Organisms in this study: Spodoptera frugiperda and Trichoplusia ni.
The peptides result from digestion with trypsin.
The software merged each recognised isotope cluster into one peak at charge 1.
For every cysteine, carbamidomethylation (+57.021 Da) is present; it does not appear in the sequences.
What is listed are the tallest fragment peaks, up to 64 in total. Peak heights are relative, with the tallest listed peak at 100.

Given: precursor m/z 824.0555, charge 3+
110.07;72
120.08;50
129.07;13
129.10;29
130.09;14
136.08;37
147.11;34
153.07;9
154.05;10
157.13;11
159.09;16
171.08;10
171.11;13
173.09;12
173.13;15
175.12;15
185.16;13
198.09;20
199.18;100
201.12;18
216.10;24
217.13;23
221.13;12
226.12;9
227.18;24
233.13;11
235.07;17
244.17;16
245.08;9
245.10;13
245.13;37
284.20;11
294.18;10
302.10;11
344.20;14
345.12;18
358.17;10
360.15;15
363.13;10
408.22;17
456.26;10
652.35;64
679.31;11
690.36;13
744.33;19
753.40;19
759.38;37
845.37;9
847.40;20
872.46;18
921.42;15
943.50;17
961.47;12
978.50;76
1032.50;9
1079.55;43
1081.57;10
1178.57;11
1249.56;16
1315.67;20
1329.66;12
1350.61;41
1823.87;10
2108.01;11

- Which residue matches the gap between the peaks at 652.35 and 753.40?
  Delta = 101.05; match: threonine (T) (residue mass 101.05).

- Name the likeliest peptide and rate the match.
  AGSM[Oxidation]WVNTYEHVTPQTPFGGFK
Conf.: firm
Close rivals: none found

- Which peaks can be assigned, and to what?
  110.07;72 imm H
120.08;50 imm F
129.07;13 b2+
129.10;29 y1-H2O+
130.09;14 y1-NH3+
136.08;37 imm Y
147.11;34 y1+
153.07;9 unknown
154.05;10 unknown
157.13;11 unknown
159.09;16 imm W
171.08;10 unknown
171.11;13 unknown
173.09;12 unknown
173.13;15 int(VT-CO)
175.12;15 unknown
185.16;13 unknown
198.09;20 b3-H2O+
199.18;100 unknown
201.12;18 int(VT)
216.10;24 b3+
217.13;23 int(PF-CO)
221.13;12 unknown
226.12;9 int(PQ)
227.18;24 unknown
233.13;11 unknown
235.07;17 int(SM[Oxidation])
244.17;16 unknown
245.08;9 unknown
245.10;13 unknown
245.13;37 int(PF)
284.20;11 unknown
294.18;10 y2+
302.10;11 unknown
344.20;14 unknown
345.12;18 b4-H2O+
358.17;10 unknown
360.15;15 unknown
363.13;10 b4+
408.22;17 y4+
456.26;10 unknown
652.35;64 y6+
679.31;11 unknown
690.36;13 unknown
744.33;19 unknown
753.40;19 y7+
759.38;37 unknown
845.37;9 unknown
847.40;20 unknown
872.46;18 unknown
921.42;15 unknown
943.50;17 unknown
961.47;12 y17++
978.50;76 y9+
1032.50;9 unknown
1079.55;43 y10+
1081.57;10 unknown
1178.57;11 unknown
1249.56;16 unknown
1315.67;20 y12+
1329.66;12 unknown
1350.61;41 unknown
1823.87;10 unknown
2108.01;11 y18+

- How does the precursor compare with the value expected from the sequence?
  Error +0.9 ppm vs. calculated m/z 824.0547.

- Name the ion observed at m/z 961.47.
  Peak at m/z 961.47, assigned y17++: the last 17 residues (VNTYEHVTPQTPFGGFK), charge 2+.

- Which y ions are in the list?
  y1, y2, y4, y6, y7, y9, y10, y12, y17 and y18.

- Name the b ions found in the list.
  b2, b3 and b4.